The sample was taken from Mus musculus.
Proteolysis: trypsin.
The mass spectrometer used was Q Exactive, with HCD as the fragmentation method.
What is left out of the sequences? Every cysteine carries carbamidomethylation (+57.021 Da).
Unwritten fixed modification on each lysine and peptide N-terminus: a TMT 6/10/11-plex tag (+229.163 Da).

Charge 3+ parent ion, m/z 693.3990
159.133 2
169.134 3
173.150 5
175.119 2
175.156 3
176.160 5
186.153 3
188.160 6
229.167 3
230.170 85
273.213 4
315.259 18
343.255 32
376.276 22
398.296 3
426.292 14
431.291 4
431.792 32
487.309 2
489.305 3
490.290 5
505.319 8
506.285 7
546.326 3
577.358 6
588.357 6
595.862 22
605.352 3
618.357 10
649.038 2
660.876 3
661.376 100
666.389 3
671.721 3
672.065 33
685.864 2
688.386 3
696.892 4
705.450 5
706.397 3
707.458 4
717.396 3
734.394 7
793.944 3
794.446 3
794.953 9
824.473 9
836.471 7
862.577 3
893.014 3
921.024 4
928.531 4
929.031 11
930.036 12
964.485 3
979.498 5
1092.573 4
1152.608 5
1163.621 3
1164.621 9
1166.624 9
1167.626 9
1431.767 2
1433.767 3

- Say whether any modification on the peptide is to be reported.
  Yes, it bears oxidation on M2.

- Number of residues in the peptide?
  12 residues long.

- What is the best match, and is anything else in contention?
  LM[Oxidation]PVSDVNDKEK
Estimated confidence: 99%

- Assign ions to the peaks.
  376.276 y(1) | 505.319 y(2) | 862.577 y(3) | 431.792 y(3) 2+ | 489.305 y(4) 2+ | 546.326 y(5) 2+ | 595.862 y(6) 2+ | 696.892 y(8) 2+ | 794.953 y(10) 2+ | 343.255 b(1) | 490.290 b(2) | 487.309 y(2)-H2O | 426.292 b(2)-CH4SO | 824.473 b(6)-CH4SO | 1152.608 b(9)-CH4SO | 315.259 a(1) | 672.065 p-CH4SO 3+ | 230.170 tag ion

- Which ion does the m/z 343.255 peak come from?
  That peak, m/z 343.255, is b(1): the first residue (L), charge 1+.

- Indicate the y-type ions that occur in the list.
  y1, y2, y3, y4, y5, y6, y8 and y10.